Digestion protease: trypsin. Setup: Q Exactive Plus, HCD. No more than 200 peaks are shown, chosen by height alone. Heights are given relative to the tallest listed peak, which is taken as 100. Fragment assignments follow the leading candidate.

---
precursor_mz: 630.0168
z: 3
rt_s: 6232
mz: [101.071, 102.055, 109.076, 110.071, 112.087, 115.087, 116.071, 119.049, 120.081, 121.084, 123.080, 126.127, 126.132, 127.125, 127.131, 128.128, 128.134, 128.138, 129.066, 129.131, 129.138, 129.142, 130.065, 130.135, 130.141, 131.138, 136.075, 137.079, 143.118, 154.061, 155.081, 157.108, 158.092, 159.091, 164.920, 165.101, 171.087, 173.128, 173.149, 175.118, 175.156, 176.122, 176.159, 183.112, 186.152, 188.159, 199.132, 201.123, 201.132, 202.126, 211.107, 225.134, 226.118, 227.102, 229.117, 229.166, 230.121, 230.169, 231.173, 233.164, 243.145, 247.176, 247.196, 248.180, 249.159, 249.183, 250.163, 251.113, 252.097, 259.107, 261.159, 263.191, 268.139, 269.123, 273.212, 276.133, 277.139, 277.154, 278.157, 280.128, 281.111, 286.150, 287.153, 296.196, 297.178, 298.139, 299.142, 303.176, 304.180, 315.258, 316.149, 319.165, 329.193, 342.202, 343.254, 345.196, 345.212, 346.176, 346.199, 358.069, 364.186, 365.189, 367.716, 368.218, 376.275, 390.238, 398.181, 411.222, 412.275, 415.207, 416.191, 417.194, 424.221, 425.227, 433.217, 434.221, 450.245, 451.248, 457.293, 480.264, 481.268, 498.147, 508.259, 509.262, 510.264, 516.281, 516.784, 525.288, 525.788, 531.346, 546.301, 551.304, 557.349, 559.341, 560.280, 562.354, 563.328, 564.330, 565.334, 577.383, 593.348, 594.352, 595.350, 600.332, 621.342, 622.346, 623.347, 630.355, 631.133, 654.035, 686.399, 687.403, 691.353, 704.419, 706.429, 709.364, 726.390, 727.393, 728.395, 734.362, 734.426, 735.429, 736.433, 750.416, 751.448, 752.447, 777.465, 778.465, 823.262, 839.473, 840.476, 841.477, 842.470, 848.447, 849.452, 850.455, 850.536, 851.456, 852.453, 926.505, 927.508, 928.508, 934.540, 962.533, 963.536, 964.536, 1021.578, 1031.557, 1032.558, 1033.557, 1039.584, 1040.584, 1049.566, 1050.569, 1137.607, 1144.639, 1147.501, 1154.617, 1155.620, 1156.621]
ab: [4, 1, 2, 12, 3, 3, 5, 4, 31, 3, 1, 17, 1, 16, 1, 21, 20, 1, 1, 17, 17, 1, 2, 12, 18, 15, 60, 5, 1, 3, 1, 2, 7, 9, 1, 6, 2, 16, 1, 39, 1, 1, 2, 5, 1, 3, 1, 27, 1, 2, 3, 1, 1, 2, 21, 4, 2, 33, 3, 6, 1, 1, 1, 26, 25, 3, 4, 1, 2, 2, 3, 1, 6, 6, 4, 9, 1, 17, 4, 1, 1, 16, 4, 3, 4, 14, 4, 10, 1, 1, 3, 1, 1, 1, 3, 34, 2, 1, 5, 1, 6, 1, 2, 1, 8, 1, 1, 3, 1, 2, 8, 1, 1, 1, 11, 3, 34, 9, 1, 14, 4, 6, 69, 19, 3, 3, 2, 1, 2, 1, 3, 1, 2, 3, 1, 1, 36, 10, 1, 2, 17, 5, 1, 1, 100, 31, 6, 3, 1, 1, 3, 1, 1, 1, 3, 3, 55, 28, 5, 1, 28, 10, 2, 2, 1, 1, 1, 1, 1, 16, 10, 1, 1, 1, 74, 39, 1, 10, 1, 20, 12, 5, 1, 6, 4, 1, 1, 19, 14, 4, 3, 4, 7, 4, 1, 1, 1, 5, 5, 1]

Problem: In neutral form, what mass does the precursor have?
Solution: The expression (m/z − 1.00728) × 3 evaluates to 1887.029 Da.

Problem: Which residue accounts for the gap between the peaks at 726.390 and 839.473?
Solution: Observed difference: 113.083. Matching residue: leucine or isoleucine (L/I). Residue mass: 113.084.

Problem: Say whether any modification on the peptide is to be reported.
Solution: Yes. Modification list: a TMT 6/10/11-plex tag on the N-terminus.

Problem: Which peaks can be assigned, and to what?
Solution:
175.118  y1
303.176  y2
450.245  y3
563.328  y4
726.390  y5
839.473  y6
926.505  y7
1039.584  y8
1154.617  y9
345.196  b1
508.259  b2
621.342  b3
734.426  b4
849.452  b5
962.533  b6
1049.566  b7
157.108  y1-H2O
158.092  y1-NH3
286.150  y2-NH3
433.217  y3-NH3
546.301  y4-NH3
709.364  y5-NH3
1021.578  y8-H2O
1031.557  b7-H2O
1144.639  b8-H2O
480.264  a2
593.348  a3
706.429  a4
934.540  a6
173.128  int(LS-CO)
183.112  int(LS-H2O)
201.123  int(LS)
229.117  int(ID)
233.164  int(LF-CO)
249.159  int(YI-CO)
261.159  int(LF)
276.133  int(FQ)
277.154  int(YI)
298.139  int(DLS-H2O)
316.149  int(DLS)
342.202  int(IID)
346.176  int(SLY-H2O)
364.186  int(SLY)
390.238  int(YII)
424.221  int(YLF)
101.071  imm. Q
112.087  imm. R-NH3
120.081  imm. F
136.075  imm. Y
230.169  tag ion
126.127  reporter
126.132  reporter
127.125  reporter
127.131  reporter
128.128  reporter
128.134  reporter
128.138  reporter
129.131  reporter
129.138  reporter
129.142  reporter
130.135  reporter
130.141  reporter
131.138  reporter
121.084  imm. F+i
137.079  imm. Y+i
176.122  y1+i
202.126  int(LS)+i
230.121  int(ID)+i
231.173  tag ion+i
250.163  int(YI-CO)+i
277.139  int(FQ)+i
278.157  int(YI)+i
287.153  y2-NH3+i
299.142  int(DLS-H2O)+i
304.180  y2+i
346.199  b1+i
365.189  int(SLY)+i
434.221  y3-NH3+i
451.248  y3+i
481.268  a2+i
509.262  b2+i
510.264  b2+2i
564.330  y4+i
565.334  y4+2i
594.352  a3+i
595.350  a3+2i
622.346  b3+i
623.347  b3+2i
727.393  y5+i
728.395  y5+2i
735.429  b4+i
736.433  b4+2i
840.476  y6+i
841.477  y6+2i
850.455  b5+i
851.456  b5+2i
852.453  b5+3i
927.508  y7+i
928.508  y7+2i
963.536  b6+i
964.536  b6+2i
1032.558  b7-H2O+i
1033.557  b7-H2O+2i
1040.584  y8+i
1050.569  b7+i
1155.620  y9+i
1156.621  y9+2i

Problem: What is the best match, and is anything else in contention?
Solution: [+229.1629]-DYIIDLSLYLFQR
Certainty: 99%
Other possibilities: none in contention

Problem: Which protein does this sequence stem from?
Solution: Interferon-induced very large GTPase 1 (Gvin1, Q80SU7), residues 2032 to 2044; number of other genes with the same peptide: 1.

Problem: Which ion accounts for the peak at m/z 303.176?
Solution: The peak at m/z 303.176 is y2: the last 2 residues (QR), charge 1+.